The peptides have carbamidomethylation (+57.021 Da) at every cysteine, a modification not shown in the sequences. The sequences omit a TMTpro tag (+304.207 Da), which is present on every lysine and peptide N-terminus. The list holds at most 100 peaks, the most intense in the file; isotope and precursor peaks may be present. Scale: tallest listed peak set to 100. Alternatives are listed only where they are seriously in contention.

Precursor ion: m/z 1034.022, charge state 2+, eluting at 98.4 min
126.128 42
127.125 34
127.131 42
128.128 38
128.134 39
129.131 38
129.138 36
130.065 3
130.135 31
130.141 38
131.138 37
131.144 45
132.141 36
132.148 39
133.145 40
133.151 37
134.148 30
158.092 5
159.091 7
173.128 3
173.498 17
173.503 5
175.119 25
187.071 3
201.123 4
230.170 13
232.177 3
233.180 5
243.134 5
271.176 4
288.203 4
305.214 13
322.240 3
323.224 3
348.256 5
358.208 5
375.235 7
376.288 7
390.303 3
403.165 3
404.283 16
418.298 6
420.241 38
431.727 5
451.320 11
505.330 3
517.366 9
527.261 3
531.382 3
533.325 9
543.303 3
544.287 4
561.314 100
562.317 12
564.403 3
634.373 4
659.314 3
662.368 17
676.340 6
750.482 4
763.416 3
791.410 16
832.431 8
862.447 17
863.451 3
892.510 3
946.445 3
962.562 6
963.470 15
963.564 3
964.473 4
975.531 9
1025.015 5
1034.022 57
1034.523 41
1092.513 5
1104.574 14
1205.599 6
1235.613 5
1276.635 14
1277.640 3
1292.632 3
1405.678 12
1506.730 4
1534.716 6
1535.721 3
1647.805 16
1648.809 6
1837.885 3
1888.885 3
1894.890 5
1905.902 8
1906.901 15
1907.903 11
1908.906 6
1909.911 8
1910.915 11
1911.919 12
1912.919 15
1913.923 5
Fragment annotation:
175.119 → y1 +R
288.203 → y2 +L
375.235 → y3 +S
561.314 → y4 +W
676.340 → y5 +D
832.431 → y7 +GV
963.470 → y8 +M
1092.513 → y9 +E
1205.599 → y10 +L
1276.635 → y11 +A
1405.678 → y12 +E
1534.716 → y13 +E
1647.805 → y14 +L
420.241 → b1 +D
533.325 → b2 +L
662.368 → b3 +E
791.410 → b4 +E
862.447 → b5 +A
975.531 → b6 +L
1104.574 → b7 +E
1235.613 → b8 +M
1292.632 → b9 +G
1506.730 → b11 +VD
158.092 → y1-NH3
271.176 → y2-NH3
358.208 → y3-NH3
543.303 → y4-H2O
544.287 → y4-NH3
659.314 → y5-NH3
946.445 → y8-NH3
505.330 → a2
634.373 → a3
763.416 → a4
1025.015 → prec-H2O 2+
1034.022 → prec 2+
173.128 → int. SL-CO
201.123 → int. SL
243.134 → int. LE
403.165 → int. MGVD
159.091 → imm. W
305.214 → whole tag
126.128 → reporter
127.125 → reporter
127.131 → reporter
128.128 → reporter
128.134 → reporter
129.131 → reporter
129.138 → reporter
130.135 → reporter
130.141 → reporter
131.138 → reporter
131.144 → reporter
132.141 → reporter
132.148 → reporter
133.145 → reporter
133.151 → reporter
134.148 → reporter
562.317 → y4 isotope
863.451 → b5 isotope
964.473 → y8 isotope
1034.523 → prec 2+ isotope
1277.640 → y11 isotope
1535.721 → y13 isotope
1648.809 → y14 isotope
Putative IDs:
- DLEEALEMGVDWSLR (99%)
Backbone bonds with an ion: 14 of 14; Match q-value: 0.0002; Source protein: RNA-splicing ligase RtcB homolog (Rtcb, Q6AYT3); Protein positions: 167-181; Species: Rattus norvegicus

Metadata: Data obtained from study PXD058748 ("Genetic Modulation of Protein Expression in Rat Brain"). Taxon: Rattus norvegicus. Sample details: material: whole brain. enzyme=trypsin. Spectra were recorded on Orbitrap Fusion using HCD fragmentation.